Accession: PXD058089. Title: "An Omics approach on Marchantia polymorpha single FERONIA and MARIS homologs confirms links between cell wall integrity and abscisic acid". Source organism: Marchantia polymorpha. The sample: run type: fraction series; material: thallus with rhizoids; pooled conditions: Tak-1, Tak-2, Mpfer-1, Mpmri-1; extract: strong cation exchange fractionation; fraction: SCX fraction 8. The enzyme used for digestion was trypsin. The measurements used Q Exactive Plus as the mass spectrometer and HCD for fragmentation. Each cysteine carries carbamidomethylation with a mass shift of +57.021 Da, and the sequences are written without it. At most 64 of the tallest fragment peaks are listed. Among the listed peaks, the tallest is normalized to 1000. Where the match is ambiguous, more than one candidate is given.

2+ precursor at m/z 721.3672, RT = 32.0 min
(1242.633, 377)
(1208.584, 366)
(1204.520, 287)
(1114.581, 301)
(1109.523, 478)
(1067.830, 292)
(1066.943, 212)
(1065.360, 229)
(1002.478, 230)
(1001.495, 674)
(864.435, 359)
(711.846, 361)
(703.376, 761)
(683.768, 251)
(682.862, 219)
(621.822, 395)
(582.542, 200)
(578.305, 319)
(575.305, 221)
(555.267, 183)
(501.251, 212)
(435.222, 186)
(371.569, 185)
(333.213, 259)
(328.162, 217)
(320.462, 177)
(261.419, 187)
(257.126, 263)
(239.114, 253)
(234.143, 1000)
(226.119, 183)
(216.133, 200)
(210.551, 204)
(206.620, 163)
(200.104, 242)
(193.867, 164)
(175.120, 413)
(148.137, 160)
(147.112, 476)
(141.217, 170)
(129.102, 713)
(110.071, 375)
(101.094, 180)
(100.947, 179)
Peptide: AQGALHSSDELVSK
Estimated confidence: 99%
Molecular formula: C60H100N18O23
Calculated monoisotopic mass: 1440.7209 Da
Error: -0.7 ppm
Matched intensity: 57%
Bonds covered: 8 of 13
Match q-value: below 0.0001
Observed mass: 1440.720 Da
Residues whose order the peaks leave open: A1-Q2, S7-L11
Fragment assignments: 147.112 [y1], 234.143 [y2], 333.213 [y3], 864.435 [y8], 1001.495 [y9], 501.251 [y9^2], 1114.581 [y10], 1242.633 [y12], 621.822 [y12^2], 200.104 [b2], 257.126 [b3], 328.162 [b4], 578.305 [b6], 1109.523 [b11], 555.267 [b11^2], 1208.584 [b12], 129.102 [y1-H2O], 216.133 [y2-H2O], 239.114 [b3-H2O], 110.071 [imm(H)]